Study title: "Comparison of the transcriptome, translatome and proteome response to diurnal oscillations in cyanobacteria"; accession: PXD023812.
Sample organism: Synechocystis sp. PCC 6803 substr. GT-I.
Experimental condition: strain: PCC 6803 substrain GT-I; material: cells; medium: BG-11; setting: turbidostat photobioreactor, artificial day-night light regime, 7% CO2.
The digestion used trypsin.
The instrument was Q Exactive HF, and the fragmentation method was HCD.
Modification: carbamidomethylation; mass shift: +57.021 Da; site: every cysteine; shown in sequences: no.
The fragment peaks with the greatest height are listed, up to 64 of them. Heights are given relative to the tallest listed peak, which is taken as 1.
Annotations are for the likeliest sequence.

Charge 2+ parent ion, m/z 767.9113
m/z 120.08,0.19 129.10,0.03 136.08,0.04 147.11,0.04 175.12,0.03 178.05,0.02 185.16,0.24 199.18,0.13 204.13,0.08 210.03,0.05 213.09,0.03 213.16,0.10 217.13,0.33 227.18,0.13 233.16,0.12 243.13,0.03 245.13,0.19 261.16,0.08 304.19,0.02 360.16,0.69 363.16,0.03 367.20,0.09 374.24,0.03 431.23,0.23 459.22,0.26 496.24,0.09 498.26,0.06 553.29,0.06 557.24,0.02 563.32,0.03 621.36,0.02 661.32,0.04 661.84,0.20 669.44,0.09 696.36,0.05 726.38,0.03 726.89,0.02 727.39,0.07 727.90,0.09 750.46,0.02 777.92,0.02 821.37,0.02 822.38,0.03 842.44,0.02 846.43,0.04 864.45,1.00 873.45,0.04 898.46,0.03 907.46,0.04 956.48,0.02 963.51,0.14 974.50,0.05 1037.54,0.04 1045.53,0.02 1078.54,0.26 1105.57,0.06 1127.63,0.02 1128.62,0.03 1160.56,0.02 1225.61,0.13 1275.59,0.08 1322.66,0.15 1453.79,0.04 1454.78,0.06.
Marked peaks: 120.08 [imm(F)] | 129.10 [y1-H2O] | 136.08 [imm(Y)] | 147.11 [y1] | 185.16 [a2] | 204.13 [y2] | 213.16 [b2] | 217.13 [internal PF-CO] | 243.13 [internal IE] | 245.13 [internal PF] | 360.16 [internal PFD] | 367.20 [y3] | 459.22 [internal VPFD] | 496.24 [y4] | 498.26 [internal PASIE] | 661.32 [internal PASIEY] | 661.84 [y12++] | 696.36 [y6] | 846.43 [y8-H2O] | 864.45 [y8] | 963.51 [y9] | 1078.54 [y10] | 1225.61 [y11] | 1322.66 [y12]
ID: IVPFDVPASIEYGK (0.99)
Modified residues: none
Chemical formula: C73H111N15O21
Calculated mass: 1533.8079 Da
Share of listed intensity explained: 69%
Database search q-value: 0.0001
Protein's organism: Synechocystis sp.
Measured neutral mass: 1533.808 Da
Probably mixed in: IFDDATFYSSLTR, charge 2, m/z 768.37; its peaks: 175.12 [y1] | 261.16 [b2] | 563.32 [y5] | 726.38 [y6] | 873.45 [y7] | 974.50 [y8] | 1045.53 [y9] | 1160.56 [y10] | 1275.59 [y11]